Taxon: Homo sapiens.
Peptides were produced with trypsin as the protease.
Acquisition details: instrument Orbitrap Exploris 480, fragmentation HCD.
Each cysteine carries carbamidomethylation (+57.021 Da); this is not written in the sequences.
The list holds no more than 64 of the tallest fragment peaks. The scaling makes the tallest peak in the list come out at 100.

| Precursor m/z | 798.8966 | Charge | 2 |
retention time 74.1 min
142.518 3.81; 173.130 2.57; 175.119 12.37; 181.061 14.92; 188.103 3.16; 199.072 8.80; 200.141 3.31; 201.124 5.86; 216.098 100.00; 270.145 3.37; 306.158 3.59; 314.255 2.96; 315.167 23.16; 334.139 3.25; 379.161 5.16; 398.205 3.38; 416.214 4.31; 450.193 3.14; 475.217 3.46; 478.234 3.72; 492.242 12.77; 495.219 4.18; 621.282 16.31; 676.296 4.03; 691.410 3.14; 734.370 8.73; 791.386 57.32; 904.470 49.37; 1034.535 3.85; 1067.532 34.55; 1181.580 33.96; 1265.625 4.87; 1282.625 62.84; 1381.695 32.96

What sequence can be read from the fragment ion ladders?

The neutral mass of the precursor (m/z 798.8966, 2+) is 1595.779 Da.

The y ladder begins at 19.018 (water plus a proton) and is read from the C-terminus:
y1 175.119: +156.101 = R
y2 306.158: +131.039 = M
y3 492.242: +186.084 = W
y4 621.282: +129.040 = E
y5 734.370: +113.088 = L/I
y6 791.386: +57.016 = G
y7 904.470: +113.084 = L/I
y8 1067.532: +163.062 = Y
y9 1181.580: +114.048 = N
y10 1282.625: +101.045 = T
y11 1381.695: +99.070 = V
Mass difference, last y ion to MH+: 215.09 = a gap that fits N + T, or Q + S (order open)

b ladder, starting at 1.007 for a proton, read from the N-terminus:
b2 216.098: +215.091 = a gap that fits N + T, or Q + S (order open)
b3 315.167: +99.069 = V
b4 416.214: +101.047 = T

From these steps alone: [215.091]VTNYLGLEWMR. I and L are not distinguished.

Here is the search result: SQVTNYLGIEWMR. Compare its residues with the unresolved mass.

215.091: SQ, 215.091 by calculation
Total: 1595.777 Da calculated, 1595.779 Da from the precursor.

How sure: 99%
Marked peaks: internal-VT-CO at 173.130; y1 at 175.119; a2 at 188.103; b2-NH3 at 199.072; internal-VT at 201.124; b2 at 216.098; y2 at 306.158; b3 at 315.167; internal-TNY at 379.161; b4-H2O at 398.205; b4 at 416.214; y3-NH3 at 475.217; y3 at 492.242; y4 at 621.282; b6-NH3 at 676.296; y5 at 734.370; y6 at 791.386; y7 at 904.470; y8 at 1067.532; y9 at 1181.580; y10 at 1282.625; y11 at 1381.695